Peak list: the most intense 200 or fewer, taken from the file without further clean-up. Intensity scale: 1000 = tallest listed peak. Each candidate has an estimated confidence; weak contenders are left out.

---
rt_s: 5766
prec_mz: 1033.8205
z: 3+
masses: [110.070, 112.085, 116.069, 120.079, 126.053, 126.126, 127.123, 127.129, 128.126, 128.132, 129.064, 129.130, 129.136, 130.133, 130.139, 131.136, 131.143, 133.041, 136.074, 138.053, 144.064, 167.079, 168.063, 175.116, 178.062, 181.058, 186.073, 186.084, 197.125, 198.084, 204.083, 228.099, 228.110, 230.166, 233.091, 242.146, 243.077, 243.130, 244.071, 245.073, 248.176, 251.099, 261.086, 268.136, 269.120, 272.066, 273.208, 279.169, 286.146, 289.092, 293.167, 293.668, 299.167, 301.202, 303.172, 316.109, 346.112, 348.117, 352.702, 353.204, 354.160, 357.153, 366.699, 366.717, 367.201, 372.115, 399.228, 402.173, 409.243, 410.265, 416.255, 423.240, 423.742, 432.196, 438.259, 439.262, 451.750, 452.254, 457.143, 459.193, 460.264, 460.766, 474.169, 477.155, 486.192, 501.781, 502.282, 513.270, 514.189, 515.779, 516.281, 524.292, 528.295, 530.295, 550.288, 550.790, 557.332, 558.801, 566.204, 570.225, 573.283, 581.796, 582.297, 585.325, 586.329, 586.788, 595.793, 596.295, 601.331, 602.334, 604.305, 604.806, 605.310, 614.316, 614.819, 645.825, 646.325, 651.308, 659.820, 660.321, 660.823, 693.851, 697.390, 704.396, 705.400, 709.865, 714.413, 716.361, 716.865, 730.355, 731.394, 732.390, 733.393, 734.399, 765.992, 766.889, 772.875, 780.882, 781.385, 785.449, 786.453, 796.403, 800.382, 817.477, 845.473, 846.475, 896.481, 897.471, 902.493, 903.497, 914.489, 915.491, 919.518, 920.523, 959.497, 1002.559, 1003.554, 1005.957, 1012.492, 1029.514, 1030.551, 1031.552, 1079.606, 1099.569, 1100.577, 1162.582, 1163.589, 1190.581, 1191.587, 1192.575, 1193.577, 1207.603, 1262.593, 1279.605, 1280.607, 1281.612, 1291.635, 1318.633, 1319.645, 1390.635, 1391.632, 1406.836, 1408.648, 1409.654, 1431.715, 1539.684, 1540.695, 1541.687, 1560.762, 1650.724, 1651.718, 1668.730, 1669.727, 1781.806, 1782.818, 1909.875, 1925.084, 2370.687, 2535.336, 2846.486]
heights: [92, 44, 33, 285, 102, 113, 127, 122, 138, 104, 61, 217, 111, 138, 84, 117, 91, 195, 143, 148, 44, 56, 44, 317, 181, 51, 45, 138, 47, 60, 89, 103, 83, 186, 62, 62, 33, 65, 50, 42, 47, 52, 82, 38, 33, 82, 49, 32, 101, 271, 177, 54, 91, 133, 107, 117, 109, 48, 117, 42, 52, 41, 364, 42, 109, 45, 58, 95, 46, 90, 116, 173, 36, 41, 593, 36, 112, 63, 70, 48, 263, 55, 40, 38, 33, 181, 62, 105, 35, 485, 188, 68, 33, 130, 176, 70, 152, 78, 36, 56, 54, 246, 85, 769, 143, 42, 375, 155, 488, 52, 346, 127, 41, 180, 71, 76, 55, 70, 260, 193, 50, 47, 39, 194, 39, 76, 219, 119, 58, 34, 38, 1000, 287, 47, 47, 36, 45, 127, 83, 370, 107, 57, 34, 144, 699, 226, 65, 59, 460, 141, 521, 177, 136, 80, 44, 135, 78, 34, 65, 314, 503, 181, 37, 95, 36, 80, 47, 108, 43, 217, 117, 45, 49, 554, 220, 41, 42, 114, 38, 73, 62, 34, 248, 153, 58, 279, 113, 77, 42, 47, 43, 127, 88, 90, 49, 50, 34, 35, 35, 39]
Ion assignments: 110.070 immonium H | 112.085 immonium R-NH3 | 120.079 immonium F | 126.126 reporter ion | 127.123 reporter ion | 127.129 reporter ion | 128.126 reporter ion | 128.132 reporter ion | 129.130 reporter ion | 129.136 reporter ion | 130.133 reporter ion | 130.139 reporter ion | 131.136 reporter ion | 131.143 reporter ion | 133.041 immonium C(cam) | 136.074 immonium Y | 175.116 y1+ | 186.084 internal GQ | 230.166 cleaved tag | 233.091 internal EM-CO | 242.146 internal QL | 243.077 internal EM-H2O | 243.130 internal LE | 245.073 internal DE | 251.099 internal SY | 261.086 internal EM | 273.208 a1+ | 286.146 y2-NH3+ | 289.092 internal QC(+57.02) | 293.167 b3++ | 293.668 b3++ M+1 | 299.167 internal LGQ | 301.202 b1+ | 303.172 y2+ | 316.109 internal DEA | 346.112 internal GQC(+57.02) | 348.117 internal MES | 366.699 b4++ | 367.201 b4++ M+1 | 399.228 y3-NH3+ | 402.173 internal C(+57.02)QL | 410.265 a2+ | 416.255 y3+ | 423.240 b5++ | 423.742 b5++ M+1 | 432.196 internal HFF | 438.259 b2+ | 439.262 b2+ M+1 | 451.750 b6++ | 452.254 b6++ M+1 | 459.193 internal LGQC(+57.02) | 474.169 internal GQC(+57.02)Q | 477.155 internal EMES | 513.270 y4-NH3+ | 515.779 b7++ | 516.281 b7++ M+1 | 530.295 y4+ | 557.332 a3+ | 585.325 b3+ | 586.329 b3+ M+1 | 586.788 b8-H2O++ | 595.793 b8++ | 596.295 b8++ M+1 | 601.331 y5+ | 602.334 y5+ M+1 | 651.308 b9-NH3++ | 659.820 b9++ | 660.321 b9++ M+1 | 660.823 b9++ M+2 | 697.390 y6-NH3+ | 704.396 a4+ | 705.400 a4+ M+1 | 714.413 y6+ | 716.361 b10++ | 716.865 b10++ M+1 | 732.390 b4+ | 733.393 b4+ M+1 | 734.399 b4+ M+2 | 780.882 b11++ | 781.385 b11++ M+1 | 785.449 y7+ | 786.453 y7+ M+1 | 817.477 a5+ | 845.473 b5+ | 846.475 b5+ M+1 | 896.481 y8-H2O+ | 897.471 y8-NH3+ | 902.493 b6+ | 903.497 b6+ M+1 | 914.489 y8+ | 915.491 y8+ M+1 | 1002.559 a7+ | 1003.554 a7+ M+1 | 1012.492 y9-NH3+ | 1029.514 y9+ | 1030.551 b7+ | 1031.552 b7+ M+1 | 1162.582 a8+ | 1163.589 a8+ M+1 | 1190.581 b8+ | 1191.587 b8+ M+1 | 1192.575 y10+ | 1193.577 y10+ M+1 | 1279.605 y11+ | 1280.607 y11+ M+1 | 1281.612 y11+ M+2 | 1318.633 b9+ | 1319.645 b9+ M+1 | 1390.635 y12-H2O+ | 1391.632 y12-H2O+ M+1 | 1408.648 y12+ | 1409.654 y12+ M+1 | 1431.715 b10+ | 1539.684 y13+ | 1540.695 y13+ M+1 | 1541.687 y13+ M+2 | 1560.762 b11+ | 1650.724 y14-H2O+ | 1651.718 y14-H2O+ M+1 | 1668.730 y14+ | 1669.727 y14+ M+1 | 1781.806 y15+ | 1782.818 y15+ M+1 | 1909.875 y16+
Top hit: (+229.16)-AHFFLGQC(+57.02)QLEMESYDEAIANLQR, 0.99
Modified residues: a TMT 6/10/11-plex tag on the N-terminus and carbamidomethylation on C8 | Theoretical neutral mass: 3098.4793 Da | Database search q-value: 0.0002 | Source protein: E3 ubiquitin-protein ligase CHIP (Stub1, Q9WUD1) | Protein positions: 97-120 | Observed mass: 3098.440 Da | Residues whose order the peaks leave open: none

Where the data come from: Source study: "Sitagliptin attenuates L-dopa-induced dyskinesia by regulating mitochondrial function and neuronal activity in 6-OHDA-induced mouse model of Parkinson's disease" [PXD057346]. The biological material was derived from Mus musculus. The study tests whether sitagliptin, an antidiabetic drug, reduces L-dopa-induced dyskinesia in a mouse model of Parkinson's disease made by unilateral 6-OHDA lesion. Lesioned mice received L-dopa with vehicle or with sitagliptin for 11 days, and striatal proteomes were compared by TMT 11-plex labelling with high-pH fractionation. Conditions of this sample: run type: fraction series; material: striatum; mixed conditions: vehicle + L-dopa and sitagliptin + L-dopa; fraction: fraction 05. The proteins had been digested by trypsin. Instrument: Orbitrap Exploris 240, HCD.